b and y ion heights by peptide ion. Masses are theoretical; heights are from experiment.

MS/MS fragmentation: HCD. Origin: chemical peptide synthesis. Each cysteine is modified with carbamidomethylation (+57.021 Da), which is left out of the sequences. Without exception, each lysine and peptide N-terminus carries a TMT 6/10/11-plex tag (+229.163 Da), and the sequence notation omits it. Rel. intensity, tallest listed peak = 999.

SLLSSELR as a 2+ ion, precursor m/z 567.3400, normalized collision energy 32
175.119|420 <y1>
288.203|999 <y2>
317.202|140 <b1>
430.286|170 <b2>
504.278|20 <y4>
543.370|180 <b3>
591.310|70 <y5>
630.402|130 <b4>
704.394|100 <y6>
717.434|160 <b5>
817.478|130 <y7>
846.477|859 <b6>
959.561|170 <b7>

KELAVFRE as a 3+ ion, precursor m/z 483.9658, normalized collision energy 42
148.060|60 <y1>
294.218|90 <b1++>
304.162|50 <y2>
358.739|539 <b2++>
415.281|579 <b3++>
450.800|999 <b4++>
451.230|60 <y3>
500.334|330 <b5++>
550.298|50 <y4>
573.868|90 <b6++>
621.336|100 <y5>
734.420|130 <y6>
829.555|20 <b3>
863.462|60 <y7>
900.592|40 <b4>

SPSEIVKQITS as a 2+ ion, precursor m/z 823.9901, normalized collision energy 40
317.202|999 <b1>
501.287|80 <b3>
600.374|609 <b7++>
630.330|679 <b4>
664.403|789 <b8++>
720.945|280 <b9++>
743.414|470 <b5>
771.469|120 <b10++>
805.498|360 <y5>
842.482|390 <b6>
904.567|220 <y6>
1017.651|100 <y7>
1330.778|220 <y10>

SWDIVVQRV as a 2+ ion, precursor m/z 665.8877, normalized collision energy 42
274.187|50 <y2>
317.202|190 <b1>
402.246|80 <y3>
501.314|100 <y4>
503.282|40 <b2>
600.383|70 <y5>
607.348|40 <b8++>
618.308|999 <b3>
713.467|380 <y6>
731.393|559 <b4>
828.494|70 <y7>
830.461|410 <b5>
929.529|80 <b6>
1014.573|70 <y8>
1057.588|60 <b7>

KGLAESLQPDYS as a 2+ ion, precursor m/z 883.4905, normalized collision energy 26
269.113|40 <y2>
384.140|10 <y3>
481.193|410 <y4>
522.826|30 <b6++>
579.368|90 <b7++>
587.428|20 <b1>
609.251|40 <y5>
643.398|999 <b8++>
691.924|20 <b9++>
749.438|539 <b10++>
757.534|20 <b3>
828.571|20 <b4>
830.969|300 <b11++>
957.613|30 <b5>
1044.645|20 <b6>
1157.729|70 <b7>
1285.788|230 <b8>

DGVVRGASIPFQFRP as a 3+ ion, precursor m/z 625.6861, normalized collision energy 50
116.071|350 <y1>
272.172|110 <y2>
345.197|380 <b1>
378.732|110 <b5++>
402.219|609 <b2>
407.243|50 <b6++>
419.240|100 <y3>
442.761|70 <b7++>
486.277|619 <b8++>
501.287|999 <b3>
542.819|310 <b9++>
547.299|110 <y4>
591.346|130 <b10++>
600.355|370 <b4>
664.880|50 <b11++>
694.367|300 <y5>
728.909|30 <b12++>
791.420|330 <y6>
884.515|20 <b7>
904.504|30 <y7>
971.547|60 <b8>
991.536|30 <y8>
1084.631|70 <b9>
1119.595|70 <y10>

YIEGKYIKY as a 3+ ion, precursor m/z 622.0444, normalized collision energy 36
182.081|100 <y1>
393.234|889 <b1>
506.318|440 <b2>
525.323|320 <b5++>
539.339|739 <y2>
586.876|100 <y5++>
606.855|559 <b6++>
615.387|909 <y6++>
635.360|639 <b3>
652.423|440 <y3>
663.397|529 <b7++>
679.908|599 <y7++>
692.382|80 <b4>
736.450|999 <y8++>
815.486|500 <y4>
1049.640|80 <b5>